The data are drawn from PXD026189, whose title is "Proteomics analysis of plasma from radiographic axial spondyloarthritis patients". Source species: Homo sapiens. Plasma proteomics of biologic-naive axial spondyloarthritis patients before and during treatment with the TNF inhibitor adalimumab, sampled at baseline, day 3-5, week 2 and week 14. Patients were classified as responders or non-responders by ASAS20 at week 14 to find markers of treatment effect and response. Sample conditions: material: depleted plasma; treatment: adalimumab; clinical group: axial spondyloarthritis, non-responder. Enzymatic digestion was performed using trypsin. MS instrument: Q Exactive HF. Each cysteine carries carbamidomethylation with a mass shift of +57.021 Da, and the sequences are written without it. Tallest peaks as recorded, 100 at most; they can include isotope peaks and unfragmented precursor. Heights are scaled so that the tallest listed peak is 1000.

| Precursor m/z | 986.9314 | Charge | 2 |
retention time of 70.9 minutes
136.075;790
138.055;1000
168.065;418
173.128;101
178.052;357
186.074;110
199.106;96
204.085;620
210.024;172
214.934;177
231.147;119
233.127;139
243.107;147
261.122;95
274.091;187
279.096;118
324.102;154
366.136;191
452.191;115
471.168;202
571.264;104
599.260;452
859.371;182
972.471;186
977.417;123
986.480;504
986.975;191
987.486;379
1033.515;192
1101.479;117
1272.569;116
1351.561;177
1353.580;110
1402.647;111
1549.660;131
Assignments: b3 at 452.19 | b4 at 599.26 | b6 at 859.37 | b10 at 1272.57 | b12 at 1549.66 | y2-17 at 279.10 | a4 at 571.26 | internal-CYF at 471.17 | immonium Y at 136.08
Suggested sequence: KCYFPYLENGYNQNY - highly likely
Mods: only the fixed ones
Elemental formula: C91H121N21O27S
Calculated monoisotopic mass: 1971.8461 Da
Error: +1.1 ppm
Intensity explained: 26%
Bonds covered: 5 of 14